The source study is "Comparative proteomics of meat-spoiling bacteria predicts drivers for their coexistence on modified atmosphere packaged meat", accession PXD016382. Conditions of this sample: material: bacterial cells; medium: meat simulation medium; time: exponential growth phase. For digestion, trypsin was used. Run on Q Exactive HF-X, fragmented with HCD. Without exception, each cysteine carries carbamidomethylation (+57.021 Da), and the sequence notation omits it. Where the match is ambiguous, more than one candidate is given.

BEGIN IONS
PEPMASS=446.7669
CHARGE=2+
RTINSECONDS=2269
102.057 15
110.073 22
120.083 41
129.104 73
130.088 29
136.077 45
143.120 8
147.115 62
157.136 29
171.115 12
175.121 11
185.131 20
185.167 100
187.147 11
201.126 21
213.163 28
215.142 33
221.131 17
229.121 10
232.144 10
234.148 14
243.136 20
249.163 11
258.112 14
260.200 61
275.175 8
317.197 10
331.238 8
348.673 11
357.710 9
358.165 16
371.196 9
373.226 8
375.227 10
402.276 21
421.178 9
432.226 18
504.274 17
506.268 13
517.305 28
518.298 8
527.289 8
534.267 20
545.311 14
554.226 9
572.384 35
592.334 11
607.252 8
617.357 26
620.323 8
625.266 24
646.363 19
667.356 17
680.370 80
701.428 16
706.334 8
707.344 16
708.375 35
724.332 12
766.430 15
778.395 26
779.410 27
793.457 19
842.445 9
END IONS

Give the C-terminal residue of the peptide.
Lysine [K].

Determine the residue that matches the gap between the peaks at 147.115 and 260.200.
They sit 113.085 apart, and that matches leucine or isoleucine (L/I) (residue mass 113.084).

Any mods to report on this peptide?
Negative.

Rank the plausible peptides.
VLYDAAIK
Confidence in the match: almost certain, 99%
Other candidates: none found

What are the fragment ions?
y1 147.12
y2 260.20
y3 331.24
y4 402.28
y5 517.31
y6 680.37
y7 793.46
b2 213.16
y1-H2O 129.10
y1-NH3 130.09
a2 185.17
internal DAA 258.11
internal DAAI 371.20
internal YDAA 421.18
imm Y 136.08
Further peaks fit a co-eluting peptide: TGEHEAVLEDLK (3+, m/z 447.57): y3 375.23, y4 504.27, b5 554.23, y5 617.36, b6 625.27, b7 724.33